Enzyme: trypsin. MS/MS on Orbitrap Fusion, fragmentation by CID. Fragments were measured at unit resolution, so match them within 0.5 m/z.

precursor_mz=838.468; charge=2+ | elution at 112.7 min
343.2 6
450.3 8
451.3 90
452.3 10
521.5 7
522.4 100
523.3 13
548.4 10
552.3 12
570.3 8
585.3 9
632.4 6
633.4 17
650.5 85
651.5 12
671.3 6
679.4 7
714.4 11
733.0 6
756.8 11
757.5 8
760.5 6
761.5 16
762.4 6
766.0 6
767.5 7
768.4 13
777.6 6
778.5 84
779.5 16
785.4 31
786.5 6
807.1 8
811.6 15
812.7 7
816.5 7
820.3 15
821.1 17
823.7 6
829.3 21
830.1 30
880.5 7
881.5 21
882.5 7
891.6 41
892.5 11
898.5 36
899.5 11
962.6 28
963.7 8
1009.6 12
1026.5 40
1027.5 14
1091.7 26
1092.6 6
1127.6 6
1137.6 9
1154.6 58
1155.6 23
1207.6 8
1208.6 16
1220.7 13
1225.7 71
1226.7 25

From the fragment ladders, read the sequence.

Precursor: m/z 838.468; charge: 2+; neutral mass: 1674.921 Da.

y fragments, read from the C-terminus, starting with one water and one proton (19.018):
y1 451.3: +432.3 = K(+304.21)
y2 522.4: +71.1 = A
y3 650.5: +128.1 = Q
y4 778.5: +128.0 = Q
y5 891.6: +113.1 = L/I
y6 962.6: +71.0 = A
y7 1091.7: +129.1 = E
y8 1220.7: +129.0 = E
Remaining mass between the last y ion and MH+: 455.2 = a gap of unknown composition

b ions read from the N-terminal end; the starting point is a proton (1.007):
b? 343.2: +342.2 = a gap consistent with R + W
b? 585.3: +242.1 = a gap consistent with E + L/I, or N + Q
b? 714.4: +129.1 = E
b? 785.4: +71.0 = A
b? 898.5: +113.1 = L/I
b? 1026.5: +128.0 = Q
b? 1154.6: +128.1 = Q
b? 1225.7: +71.1 = A
Taking water and the last b ion from MH+ leaves 432.2 = K(+304.21)

b 343.2 plus y 1220.7 differs from the neutral mass plus two protons by 113.0 = L/I

From these steps alone: <342.2>LEEALQQAK[TMTpro]. Mass does not tell L from I, so L stands for either.

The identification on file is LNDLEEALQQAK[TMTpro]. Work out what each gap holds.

- LND: calculated 342.154, observed 342.2
Whole peptide: calculated 1674.911 Da, measured 1674.921.

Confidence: 99%
Assigned peaks:
y1: 451.3
y2: 522.4
y3: 650.5
y4: 778.5
y5: 891.6
y6: 962.6
y7: 1091.7
y8: 1220.7
b3: 343.2
b5: 585.3
b6: 714.4
b7: 785.4
b8: 898.5
b9: 1026.5
b10: 1154.6
b11: 1225.7
y3-H2O: 632.4
y3-NH3: 633.4
y4-H2O: 760.5
y4-NH3: 761.5
b7-H2O: 767.5
b7-NH3: 768.4
b8-H2O: 880.5
b8-NH3: 881.5
b9-NH3: 1009.6
b10-NH3: 1137.6
b11-H2O: 1207.6
b11-NH3: 1208.6
parent-H2O++: 829.3
y1 iso1: 452.3
y2 iso1: 523.3
y3 iso1: 651.5
y4-NH3 iso1: 762.4
y4 iso1: 779.5
b7 iso1: 786.5
b8-NH3 iso1: 882.5
y5 iso1: 892.5
b8 iso1: 899.5
y6 iso1: 963.7
b9 iso1: 1027.5
y7 iso1: 1092.6
b10 iso1: 1155.6
b11 iso1: 1226.7